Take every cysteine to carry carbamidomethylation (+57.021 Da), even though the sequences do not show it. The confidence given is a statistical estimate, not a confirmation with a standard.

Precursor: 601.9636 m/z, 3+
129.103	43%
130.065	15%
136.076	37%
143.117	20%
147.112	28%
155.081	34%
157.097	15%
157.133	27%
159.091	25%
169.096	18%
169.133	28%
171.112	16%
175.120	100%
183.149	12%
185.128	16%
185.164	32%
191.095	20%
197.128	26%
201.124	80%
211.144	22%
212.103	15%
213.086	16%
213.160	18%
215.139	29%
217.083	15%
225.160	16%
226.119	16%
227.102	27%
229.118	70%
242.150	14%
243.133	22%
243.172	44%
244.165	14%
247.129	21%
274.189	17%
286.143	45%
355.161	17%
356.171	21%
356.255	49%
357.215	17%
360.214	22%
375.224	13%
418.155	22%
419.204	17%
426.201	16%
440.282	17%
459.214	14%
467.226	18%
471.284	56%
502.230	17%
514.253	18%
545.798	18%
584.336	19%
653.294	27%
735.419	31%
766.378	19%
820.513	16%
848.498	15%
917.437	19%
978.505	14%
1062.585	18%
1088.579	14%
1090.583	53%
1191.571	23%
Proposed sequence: DLGVEVPEQALADYER
How sure: 99%
Modifications: none
Calculated monoisotopic mass: 1802.8687 Da
Precursor mass error: +0.2 ppm
Explained intensity: 30%
Bonds covered: 9 of 15
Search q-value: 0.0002
Protein: Adenylosuccinate lyase (purB, A0ABY3ZEC3)
Order taken from the database: D1-L2, V4-E5, P7-Q9, A12-D13, Y14-E15
Assigned peaks: imm. Y 136.076 | y1 175.120 | a2 201.124 | b2 229.118 | b3 286.143 | internal-PEQ 355.161 | y7++ 419.204 | internal-PEQA 426.201 | y3 467.226 | b5 514.253 | y5 653.294 | y6 766.378 | y10 1191.571

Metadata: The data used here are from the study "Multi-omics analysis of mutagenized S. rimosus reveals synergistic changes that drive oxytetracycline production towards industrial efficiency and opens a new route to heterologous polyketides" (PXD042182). Taxonomy: Streptomyces rimosus subsp. rimosus. The sample: material: cells. The peptides come from proteins digested with trypsin. The data come from Q Exactive HF. Processing: isotope clusters collapsed and converted to charge 1; other peaks left as measured.